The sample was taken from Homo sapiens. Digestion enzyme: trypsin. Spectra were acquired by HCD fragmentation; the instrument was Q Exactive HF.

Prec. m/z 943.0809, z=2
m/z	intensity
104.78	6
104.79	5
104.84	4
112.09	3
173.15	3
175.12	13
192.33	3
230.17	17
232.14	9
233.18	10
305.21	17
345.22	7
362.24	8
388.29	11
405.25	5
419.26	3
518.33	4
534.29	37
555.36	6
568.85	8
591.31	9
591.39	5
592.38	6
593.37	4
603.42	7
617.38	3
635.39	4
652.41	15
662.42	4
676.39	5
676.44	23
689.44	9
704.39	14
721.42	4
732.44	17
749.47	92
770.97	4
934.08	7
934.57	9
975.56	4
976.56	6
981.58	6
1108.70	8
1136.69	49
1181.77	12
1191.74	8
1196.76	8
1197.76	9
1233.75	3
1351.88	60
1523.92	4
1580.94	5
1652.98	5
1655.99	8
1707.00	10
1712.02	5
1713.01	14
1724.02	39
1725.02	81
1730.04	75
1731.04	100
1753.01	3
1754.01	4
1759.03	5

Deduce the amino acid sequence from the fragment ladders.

A precursor at m/z 943.0809 with charge 2+ means a neutral mass of 1884.147 Da.

Here is the y series, read from the C-terminus and starting from water plus a proton (19.018):
y1 175.12: +156.10 = R
y2 232.14: +57.02 = G
y3 345.22: +113.08 = L/I
y5 555.36: +210.14 = a gap, perhaps L/I + P
y6 652.41: +97.05 = P
y7 749.47: +97.06 = P
y8 1181.77: +432.30 = K(+304.21)
y10 1351.88: +170.11 = a gap, perhaps A + V, or G + L/I
y12 1523.92: +172.04 = a gap, perhaps D + G
The gap from the last y ion to the whole peptide (MH+) is 361.23, which corresponds to G with the terminal +304.21

The b ions, taken from the N-terminus, build up from a proton (1.007):
b1 362.24: +361.23 = G with the terminal +304.21
b2 419.26: +57.02 = G
b3 534.29: +115.03 = D
b4 591.31: +57.02 = G
b5 704.39: +113.08 = L/I
b6 1136.69: +432.30 = K(+304.21)
b7 1233.75: +97.06 = P

That gives (tmtpro)-GGDGLK(tmtpro)PP(210.14 Da)LGR; these steps do not settle the rest. Leu and Ile weigh the same, so both are written L.

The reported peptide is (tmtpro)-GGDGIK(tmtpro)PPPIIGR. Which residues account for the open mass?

210.14 Da is PI, whose residues add up to 210.137.
Calculated mass 1884.144 Da; observed 1884.147 Da.

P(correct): 99%
Explained peaks:
Imm-R-NH3 112.09
y1+ 175.12
y2+ 232.14
tag ion 305.21
y3+ 345.22
b1+ 362.24
internal PPPI 405.25
b2+ 419.26
internal PPPII 518.33
b3+ 534.29
y5+ 555.36
b6++ 568.85
b4+ 591.31
y8++ 591.39
internal GIK(tmtpro) 603.42
b7++ 617.38
y6-NH3+ 635.39
y6+ 652.41
a5+ 676.39
y10++ 676.44
b5+ 704.39
y7-NH3+ 732.44
y7+ 749.47
b10++ 770.97
parent-H2O++ 934.08
parent-NH3++ 934.57
a6+ 1108.70
b6+ 1136.69
y8+ 1181.77
b7+ 1233.75
y10+ 1351.88
y12+ 1523.92